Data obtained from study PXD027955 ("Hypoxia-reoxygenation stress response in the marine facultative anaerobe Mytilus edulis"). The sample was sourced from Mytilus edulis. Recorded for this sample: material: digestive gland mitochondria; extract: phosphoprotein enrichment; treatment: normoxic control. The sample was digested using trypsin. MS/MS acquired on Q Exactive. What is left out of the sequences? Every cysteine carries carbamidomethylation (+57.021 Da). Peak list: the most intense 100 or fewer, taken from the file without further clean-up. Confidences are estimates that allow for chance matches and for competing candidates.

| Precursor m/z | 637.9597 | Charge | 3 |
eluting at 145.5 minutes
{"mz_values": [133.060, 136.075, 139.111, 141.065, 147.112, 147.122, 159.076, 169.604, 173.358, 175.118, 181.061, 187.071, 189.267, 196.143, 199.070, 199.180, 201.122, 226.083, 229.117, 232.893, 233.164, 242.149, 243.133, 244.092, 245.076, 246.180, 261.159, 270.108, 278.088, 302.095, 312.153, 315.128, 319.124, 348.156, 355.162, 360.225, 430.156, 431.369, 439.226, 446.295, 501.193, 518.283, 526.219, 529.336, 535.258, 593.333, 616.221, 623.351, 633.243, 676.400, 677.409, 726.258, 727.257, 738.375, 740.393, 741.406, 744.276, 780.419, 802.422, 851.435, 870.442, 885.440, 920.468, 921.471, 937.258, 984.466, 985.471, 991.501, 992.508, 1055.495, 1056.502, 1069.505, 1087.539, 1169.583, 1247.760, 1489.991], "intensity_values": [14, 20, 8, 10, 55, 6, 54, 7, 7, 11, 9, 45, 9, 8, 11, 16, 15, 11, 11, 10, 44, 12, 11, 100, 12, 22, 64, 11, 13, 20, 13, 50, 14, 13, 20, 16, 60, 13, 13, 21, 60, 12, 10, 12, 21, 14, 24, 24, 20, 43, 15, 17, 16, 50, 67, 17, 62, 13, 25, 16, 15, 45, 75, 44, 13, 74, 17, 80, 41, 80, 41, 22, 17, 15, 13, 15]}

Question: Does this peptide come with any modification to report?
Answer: Yes, it carries oxidation on M13.

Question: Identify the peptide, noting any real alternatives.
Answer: DADQADQIADEFM[+15.9949]SLVK
Reliability: almost certain, 99%

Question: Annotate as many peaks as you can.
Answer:
- 147.112: y1
- 159.076: a2
- 187.071: b2
- 246.180: y2
- 302.095: b3
- 315.128: int. ADQ
- 348.156: int. M[+15.9949]SL
- 430.156: b4
- 446.295: y4
- 501.193: b5
- 593.333: y5
- 616.221: b6
- 676.400: y6-CH4SO
- 677.409: y6-CH4SO+i
- 726.258: b7-H2O
- 727.257: b7-H2O+i
- 740.393: y6
- 744.276: b7
- 851.435: y7-H2O
- 920.468: y8-CH4SO
- 921.471: y8-CH4SO+i
- 984.466: y8
- 985.471: y8+i
- 991.501: y9-CH4SO
- 992.508: y9-CH4SO+i
- 1055.495: y9
- 1056.502: y9+i

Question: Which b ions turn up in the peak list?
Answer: b2, b3, b4, b5, b6 and b7.

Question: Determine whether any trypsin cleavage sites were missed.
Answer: No missed sites.